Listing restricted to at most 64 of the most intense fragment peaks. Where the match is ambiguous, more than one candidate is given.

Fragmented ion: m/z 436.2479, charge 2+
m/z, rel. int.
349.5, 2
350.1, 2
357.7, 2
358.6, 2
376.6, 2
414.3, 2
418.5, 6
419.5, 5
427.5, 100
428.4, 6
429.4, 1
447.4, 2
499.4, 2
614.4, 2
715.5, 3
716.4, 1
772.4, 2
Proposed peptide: VGTDAAPLK
Confidence in the match: secure
PTMs: none
Chemical formula: C38H66N10O13
Theoretical neutral mass: 870.4811 Da
Explained intensity: 77%
Source protein: Nitrate/nitrite binding protein NrtA (nrtA, P73452)
Organism: Synechocystis sp.
Observed mass: 870.481 Da
Residues the ladder does not order: T3-K9
Interpreted peaks:
- 427.5: p-H2O^2+
- 715.5: y7
- 772.4: y8
- 349.5: y7-H2O^2+
- 716.4: y7 isotope

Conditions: Sample: Synechocystis sp. PCC 6803. Cleaved with trypsin. Spectra were acquired on LTQ Orbitrap Velos. Fragments were measured at unit resolution, so match them within 0.5 m/z.